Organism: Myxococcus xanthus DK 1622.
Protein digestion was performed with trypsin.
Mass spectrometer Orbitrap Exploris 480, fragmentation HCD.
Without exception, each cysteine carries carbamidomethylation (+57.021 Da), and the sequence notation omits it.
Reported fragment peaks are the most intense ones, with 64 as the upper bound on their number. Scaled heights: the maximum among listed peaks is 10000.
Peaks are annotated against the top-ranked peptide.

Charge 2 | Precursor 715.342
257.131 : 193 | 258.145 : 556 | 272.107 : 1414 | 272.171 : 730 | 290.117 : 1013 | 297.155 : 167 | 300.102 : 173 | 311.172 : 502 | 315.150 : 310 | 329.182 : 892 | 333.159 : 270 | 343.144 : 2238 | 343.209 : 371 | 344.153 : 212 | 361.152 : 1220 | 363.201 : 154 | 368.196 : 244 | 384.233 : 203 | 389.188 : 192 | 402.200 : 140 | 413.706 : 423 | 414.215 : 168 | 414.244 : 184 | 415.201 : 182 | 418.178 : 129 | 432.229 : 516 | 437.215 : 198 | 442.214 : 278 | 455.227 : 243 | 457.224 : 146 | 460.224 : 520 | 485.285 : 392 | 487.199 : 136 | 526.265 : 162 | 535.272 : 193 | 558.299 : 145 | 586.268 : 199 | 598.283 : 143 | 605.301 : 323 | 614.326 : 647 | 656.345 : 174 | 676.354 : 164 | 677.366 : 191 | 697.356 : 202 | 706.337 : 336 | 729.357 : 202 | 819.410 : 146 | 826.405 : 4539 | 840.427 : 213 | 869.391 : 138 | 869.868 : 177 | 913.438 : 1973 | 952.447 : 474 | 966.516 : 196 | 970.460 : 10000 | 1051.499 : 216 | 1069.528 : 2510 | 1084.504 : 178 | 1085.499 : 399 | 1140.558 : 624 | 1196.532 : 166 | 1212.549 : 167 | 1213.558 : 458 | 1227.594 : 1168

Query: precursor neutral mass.
A neutral mass of 1428.669 Da follows from (m/z − 1.00728) × 2.

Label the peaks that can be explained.
272.171 y(2)+ +PR
343.209 y(3)+ +A
414.244 y(4)+ +A
485.285 y(5)+ +A
614.326 y(6)+ +E
729.357 y(7)+ +D
826.405 y(8)+ +P
413.706 y(8)++
913.438 y(9)+ +S
457.224 y(9)++
970.460 y(10)+ +G
1069.528 y(11)+ +V
535.272 y(11)++
1140.558 y(12)+ +A
1227.594 y(13)+ +S
290.117 b(3)+ +AMS
361.152 b(4)+ +A
460.224 b(5)+ +V
952.447 y(10)-H2O+
526.265 y(11)-H2O++
605.301 y(13)-H2O++
272.107 b(3)-H2O+
343.144 b(4)-H2O+
442.214 b(5)-H2O+
586.268 b(7)-H2O+
333.159 a(4)+
432.229 a(5)+
706.337 precursor-H2O++
258.145 internal-SAV
311.172 internal-AAAP
389.188 internal-MSAV

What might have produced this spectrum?
AMSAVGSPDEAAAPR
Posterior probability: 99%
Alternatives: -

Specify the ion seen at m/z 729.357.
For m/z 729.357, the assignment is y(7)+: the last 7 residues (DEAAAPR), charge 1+.